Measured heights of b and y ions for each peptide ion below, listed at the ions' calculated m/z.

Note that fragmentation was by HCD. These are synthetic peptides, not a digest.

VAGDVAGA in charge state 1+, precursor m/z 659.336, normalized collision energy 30
1) 171.1128, 12 b2
2) 218.1135, 10 y3
3) 317.1819, 7 y4
4) 343.1612, 100 b4
5) 442.2296, 76 b5
6) 489.2303, 7 y6
7) 513.2667, 80 b6
8) 570.2882, 19 b7

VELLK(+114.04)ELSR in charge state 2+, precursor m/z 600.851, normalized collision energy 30
1) 175.1190, 16 y1
2) 229.1183, 100 b2
3) 262.1510, 32 y2
4) 342.2024, 55 b3
5) 373.7114, 10 y5++
6) 375.2350, 16 y3
7) 430.2534, 24 y6++
8) 455.2864, 7 b4
9) 486.7955, 65 y7++
10) 504.2776, 48 y4
11) 551.3168, 15 y8++
12) 697.4243, 6 b5
13) 746.4155, 97 y5
14) 826.4669, 4 b6
15) 859.4996, 85 y6
16) 939.5510, 7 b7
17) 972.5837, 100 y7
18) 1101.6262, 15 y8

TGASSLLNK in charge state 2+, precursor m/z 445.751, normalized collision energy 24
1) 147.1128, 6 y1
2) 159.0764, 87 b2
3) 230.1135, 33 b3
4) 261.1557, 21 y2
5) 317.1456, 7 b4
6) 331.1976, 1 y6++
7) 366.7162, 4 y7++
8) 374.2398, 14 y3
9) 404.1776, 1 b5
10) 487.3239, 11 y4
11) 517.2617, 4 b6
12) 574.3559, 36 y5
13) 630.3457, 3 b7
14) 661.3879, 100 y6
15) 732.4250, 85 y7
16) 789.4465, 67 y8

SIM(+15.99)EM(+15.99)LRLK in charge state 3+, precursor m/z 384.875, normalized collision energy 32
1) 147.1128, 87 y1
2) 201.1234, 67 b2
3) 260.1969, 33 y2
4) 338.7124, 23 y5++
5) 348.1588, 8 b3
6) 403.2336, 44 y6++
7) 416.2980, 54 y3
8) 476.7513, 87 y7++
9) 529.3820, 100 y4
10) 533.2934, 10 y8++
11) 676.4174, 82 y5
12) 805.4600, 41 y6

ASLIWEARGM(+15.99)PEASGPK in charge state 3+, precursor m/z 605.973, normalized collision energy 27
1) 159.0764, 3 b2
2) 272.1605, 9 b3
3) 385.2445, 6 b4
4) 523.2584, 2 y10++
5) 558.7770, 11 y11++
6) 571.3239, 1 b5
7) 623.2982, 20 y12++
8) 679.3321, 3 b12++
9) 685.3515, 7 y7
10) 716.3379, 100 y13++
11) 772.8799, 32 y14++
12) 829.4219, 8 y15++
13) 872.9380, 3 y16++

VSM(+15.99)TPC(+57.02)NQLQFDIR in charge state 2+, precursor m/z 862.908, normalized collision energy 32
1) 175.1190, 11 y1
2) 187.1077, 2 b2
3) 288.2030, 59 y2
4) 334.1431, 8 b3
5) 403.2299, 12 y3
6) 435.1908, 10 b4
7) 550.2984, 19 y4
8) 645.8166, 40 y10++
9) 678.3569, 22 y5
10) 696.3405, 7 y11++
11) 791.4410, 19 y6
12) 919.4996, 10 y7
13) 1033.5425, 16 y8
14) 1193.5731, 12 y9
15) 1290.6260, 100 y10
16) 1391.6736, 12 y11

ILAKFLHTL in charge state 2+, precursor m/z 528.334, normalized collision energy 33
1) 132.1019, 8 y1
2) 227.1754, 70 b2
3) 233.1496, 38 y2
4) 242.1499, 1 y4++
5) 298.2125, 7 b3
6) 370.2085, 47 y3
7) 379.7316, 9 y6++
8) 412.2631, 19 b7++
9) 415.2502, 32 y7++
10) 426.3075, 3 b4
11) 462.7869, 47 b8++
12) 471.7922, 41 y8++
13) 483.2926, 11 y4
14) 573.3759, 13 b5
15) 630.3610, 30 y5
16) 686.4600, 11 b6
17) 758.4559, 33 y6
18) 823.5189, 18 b7
19) 829.4930, 100 y7
20) 924.5665, 12 b8
21) 942.5771, 28 y8

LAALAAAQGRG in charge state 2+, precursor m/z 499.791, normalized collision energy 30
1) 185.1284, 66 b2
2) 256.1656, 85 b3
3) 289.1619, 8 y3
4) 315.6695, 2 y7++
5) 369.2496, 11 b4
6) 372.2116, 3 y8++
7) 407.7301, 1 y9++
8) 417.2205, 13 y4
9) 440.2867, 6 b5
10) 488.2576, 34 y5
11) 511.3239, 3 b6
12) 559.2947, 69 y6
13) 630.3318, 100 y7
14) 743.4158, 27 y8
15) 814.4530, 37 y9
16) 885.4901, 10 y10